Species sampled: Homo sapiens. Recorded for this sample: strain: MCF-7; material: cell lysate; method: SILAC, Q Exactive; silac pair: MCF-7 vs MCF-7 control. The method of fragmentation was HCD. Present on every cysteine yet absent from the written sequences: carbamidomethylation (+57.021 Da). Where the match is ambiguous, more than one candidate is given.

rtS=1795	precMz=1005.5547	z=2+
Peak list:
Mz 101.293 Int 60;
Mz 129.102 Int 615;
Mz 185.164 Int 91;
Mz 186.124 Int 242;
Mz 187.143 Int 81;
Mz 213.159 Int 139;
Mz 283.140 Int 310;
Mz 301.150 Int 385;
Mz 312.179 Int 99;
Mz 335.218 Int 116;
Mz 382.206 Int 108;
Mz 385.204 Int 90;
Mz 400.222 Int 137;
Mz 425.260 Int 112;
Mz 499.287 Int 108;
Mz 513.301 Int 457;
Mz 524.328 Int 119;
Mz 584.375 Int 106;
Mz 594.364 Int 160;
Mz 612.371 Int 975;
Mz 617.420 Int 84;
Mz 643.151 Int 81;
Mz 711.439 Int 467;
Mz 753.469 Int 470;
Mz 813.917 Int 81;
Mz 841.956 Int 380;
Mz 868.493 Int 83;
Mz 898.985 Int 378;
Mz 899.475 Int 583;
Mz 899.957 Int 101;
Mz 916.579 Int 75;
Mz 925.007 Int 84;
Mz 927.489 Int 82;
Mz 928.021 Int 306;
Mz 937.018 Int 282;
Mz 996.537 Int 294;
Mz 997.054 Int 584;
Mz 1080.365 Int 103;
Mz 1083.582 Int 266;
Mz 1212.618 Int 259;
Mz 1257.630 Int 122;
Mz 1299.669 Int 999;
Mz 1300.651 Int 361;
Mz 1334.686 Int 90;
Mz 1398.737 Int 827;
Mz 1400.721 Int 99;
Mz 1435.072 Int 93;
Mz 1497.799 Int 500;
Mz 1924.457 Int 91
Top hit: IVDGKVVSETNDTKVLRH
Confidence in the match: almost certain
Theoretical neutral mass: 2009.0906 Da
Matched intensity: 73%
Protein's organism: Homo sapiens
Observed mass: 2009.095 Da
Order not fixed by the main ion series: I1-V2, T10-N11, T13-K14
Fragment annotation:
185.164  a2
186.124  internal GK
213.159  b2
301.150  internal DGK
312.179  y2
385.204  b4
400.222  internal VDGK
425.260  y3
513.301  b5
524.328  y4
584.375  a6
594.364  b6-18
612.371  b6
711.439  b7
753.469  y6
841.956  y15^2+
868.493  y7
899.475  y16^2+
928.021  b17^2+
996.537  p-18^2+
997.054  p-17^2+
1083.582  y9
1212.618  y10
1257.630  b12
1299.669  y11
1398.737  y12
1497.799  y13